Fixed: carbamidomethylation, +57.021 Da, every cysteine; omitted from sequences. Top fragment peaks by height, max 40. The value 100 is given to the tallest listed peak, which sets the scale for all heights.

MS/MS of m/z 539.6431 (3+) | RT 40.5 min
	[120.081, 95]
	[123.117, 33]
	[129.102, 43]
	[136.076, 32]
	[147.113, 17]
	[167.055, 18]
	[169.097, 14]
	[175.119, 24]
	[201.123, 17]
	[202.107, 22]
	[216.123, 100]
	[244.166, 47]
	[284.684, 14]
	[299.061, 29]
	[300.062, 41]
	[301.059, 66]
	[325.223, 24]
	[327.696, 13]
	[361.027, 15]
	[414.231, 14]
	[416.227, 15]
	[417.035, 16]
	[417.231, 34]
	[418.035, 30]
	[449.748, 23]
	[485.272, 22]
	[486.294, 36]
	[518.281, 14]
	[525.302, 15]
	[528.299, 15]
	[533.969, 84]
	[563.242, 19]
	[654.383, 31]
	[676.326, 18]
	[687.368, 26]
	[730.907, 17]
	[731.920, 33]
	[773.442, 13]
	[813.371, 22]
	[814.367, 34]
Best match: HGRYLTVAAIFRGR, probability 0.90
Mods: none
Calculated mass: 1615.9059 Da
Residues the ladder does not order: H1-V7, I10-G13
What each peak is: F immonium at 120.081, Y immonium at 136.076, y_1 at 175.119, b_7(2+) at 414.231, b_8(2+) at 449.748, b_9(2+) at 485.272, y_4-NH3 at 518.281, prec-NH3(3+) at 533.969, y_13-NH3(2+) at 731.920, y_7-NH3 at 773.442

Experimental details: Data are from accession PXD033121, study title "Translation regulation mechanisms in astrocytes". Sample: Mus musculus. The digestion used trypsin. Spectra from Q Exactive HF, fragmentation method HCD.